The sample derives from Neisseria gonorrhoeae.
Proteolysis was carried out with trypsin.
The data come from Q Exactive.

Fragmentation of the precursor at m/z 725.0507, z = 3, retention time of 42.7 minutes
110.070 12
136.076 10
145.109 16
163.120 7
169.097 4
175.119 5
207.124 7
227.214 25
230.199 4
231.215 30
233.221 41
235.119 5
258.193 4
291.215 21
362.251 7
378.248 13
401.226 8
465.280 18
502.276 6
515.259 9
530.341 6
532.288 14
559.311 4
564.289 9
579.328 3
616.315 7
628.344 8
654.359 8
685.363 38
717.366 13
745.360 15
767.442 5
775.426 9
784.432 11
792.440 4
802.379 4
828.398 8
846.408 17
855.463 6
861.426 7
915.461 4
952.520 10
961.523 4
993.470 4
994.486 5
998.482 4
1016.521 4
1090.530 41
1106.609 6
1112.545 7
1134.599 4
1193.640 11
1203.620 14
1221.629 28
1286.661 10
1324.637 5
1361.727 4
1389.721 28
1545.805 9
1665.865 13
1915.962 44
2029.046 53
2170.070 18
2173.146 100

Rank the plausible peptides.
[+144.1021]-LSYAGRPSSASPAVGYSSK[+144.1021]
Conf.: 90%
Not ruled out: none

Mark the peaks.
y1	291.22
y2	378.25
y3	465.28
y4	628.34
y5	685.36
y6	784.43
y7	855.46
y8	952.52
y16	1665.87
y18	1915.96
b1	258.19
b4	579.33
b6	792.44
b9++	532.29
b10	1134.60
b11	1221.63
b13	1389.72
b15	1545.81
b6-NH3	775.43
b11-H2O	1203.62
a1	230.20
a10	1106.61
a11	1193.64
a13	1361.73
parent	2173.15
immonium Y	136.08
cleaved tag	145.11
Apparently also in the isolation window: [+144.1021]-TAGQGGETPHPFEANPPYR (3+, m/z 724.02): y1 175.12, b4 502.28, b6 616.32, y6 717.37, b7 745.36, b8 846.41, y9 1090.53, b12 1324.64